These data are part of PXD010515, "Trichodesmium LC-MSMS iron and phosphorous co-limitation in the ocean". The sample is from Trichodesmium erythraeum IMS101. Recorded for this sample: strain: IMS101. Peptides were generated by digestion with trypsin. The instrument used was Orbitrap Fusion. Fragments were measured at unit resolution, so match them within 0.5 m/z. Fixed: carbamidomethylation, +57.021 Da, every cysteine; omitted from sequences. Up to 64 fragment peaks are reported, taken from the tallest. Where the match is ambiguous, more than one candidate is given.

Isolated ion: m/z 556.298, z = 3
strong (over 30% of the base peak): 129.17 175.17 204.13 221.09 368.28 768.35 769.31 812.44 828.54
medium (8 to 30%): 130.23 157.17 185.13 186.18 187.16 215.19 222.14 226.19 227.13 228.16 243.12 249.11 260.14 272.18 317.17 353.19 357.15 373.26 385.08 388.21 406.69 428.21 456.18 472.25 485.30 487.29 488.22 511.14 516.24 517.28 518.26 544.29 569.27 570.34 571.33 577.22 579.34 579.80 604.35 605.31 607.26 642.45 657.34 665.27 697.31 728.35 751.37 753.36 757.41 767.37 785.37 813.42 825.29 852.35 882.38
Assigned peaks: a2+ at 221.09, a3+ at 368.28, y1-H2O+ at 129.17, y2+ at 204.13, y5+ at 544.29, y3+ at 317.17, b6+ at 753.36, b7+ at 882.38, b2+ at 249.11, y6+ at 657.34, y7+ at 785.37, y10++ at 579.34
Peptide candidates:
* TFFNKDEQLNILGK	99%
Mods: none
Calculated mass: 1665.8726 Da
Intensity explained: 26%
Bond coverage: 8 of 13
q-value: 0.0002
From protein: Beta-lactamase class A catalytic domain-containing protein (Tery_2711, Q111C5)
Protein positions: 2-15